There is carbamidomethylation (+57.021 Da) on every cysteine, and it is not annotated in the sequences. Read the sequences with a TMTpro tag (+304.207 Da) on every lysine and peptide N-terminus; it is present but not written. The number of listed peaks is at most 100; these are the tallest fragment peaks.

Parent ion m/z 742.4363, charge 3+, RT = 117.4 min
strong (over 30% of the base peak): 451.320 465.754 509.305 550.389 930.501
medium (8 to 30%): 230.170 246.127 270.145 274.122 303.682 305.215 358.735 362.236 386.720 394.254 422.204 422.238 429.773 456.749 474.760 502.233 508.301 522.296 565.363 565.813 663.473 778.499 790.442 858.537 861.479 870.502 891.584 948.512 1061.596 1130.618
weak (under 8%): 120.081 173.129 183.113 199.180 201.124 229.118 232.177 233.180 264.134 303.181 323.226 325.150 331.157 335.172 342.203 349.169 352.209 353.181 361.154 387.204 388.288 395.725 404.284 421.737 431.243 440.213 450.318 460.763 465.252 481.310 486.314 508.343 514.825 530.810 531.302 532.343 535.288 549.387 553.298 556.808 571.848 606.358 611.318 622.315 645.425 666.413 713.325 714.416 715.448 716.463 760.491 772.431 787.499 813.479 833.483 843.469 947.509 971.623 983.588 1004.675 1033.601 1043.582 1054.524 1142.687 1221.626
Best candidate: GFPPSASLCLLDLVK
Chance of being right: 99%
Theoretical neutral mass: 2224.2787 Da
Error: +3.8 ppm
Bonds covered: 13 of 14
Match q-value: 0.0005
From protein: DNA-dependent protein kinase catalytic subunit (PRKDC, P78527)
Precursor neutral mass: 2224.287 Da
Peak assignments: 120.08 -> imm F, 173.13 -> internal SL-CO, 183.11 -> internal SL-H2O, 201.12 -> internal SL, 229.12 -> internal LD, 246.13 -> internal LC-CO, 274.12 -> internal LC, 305.22 -> cleaved tag, 342.20 -> internal LLD, 353.18 -> internal PPSA, 361.15 -> internal SLC, 362.24 -> b1, 387.20 -> internal LCL, 440.21 -> internal PPSAS, 451.32 -> y1, 481.31 -> a2, 502.23 -> internal CLLD, 509.31 -> b2, 550.39 -> y2, 553.30 -> internal PPSASL, 606.36 -> b3, 663.47 -> y3, 760.49 -> y4-H2O, 772.43 -> b5-H2O, 778.50 -> y4, 790.44 -> b5, 833.48 -> a6, 843.47 -> b6-H2O, 861.48 -> b6, 891.58 -> y5, 930.50 -> b7-H2O, 948.51 -> b7, 1004.68 -> y6, 1033.60 -> a8, 1043.58 -> b8-H2O, 1061.60 -> b8, 1221.63 -> b9
Likely interfering peptide: VAGIAAALGGGVLGFTGGK/3 at m/z 742.12, with 508.34 -> y2, 532.34 -> b3, 565.36 -> y3, 645.43 -> b4, 666.41 -> y4, 716.46 -> b5, 787.50 -> b6, 813.48 -> y5, 858.54 -> b7, 870.50 -> y6, 971.62 -> b8, 983.59 -> y7, 1142.69 -> b11

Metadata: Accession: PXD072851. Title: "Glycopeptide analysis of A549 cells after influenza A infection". Sample details: organism: Homo sapiens; influenza A virus; strain: A549; material: cells; fraction: F14. Peptides were produced with trypsin as the protease. MS/MS fragmentation: HCD.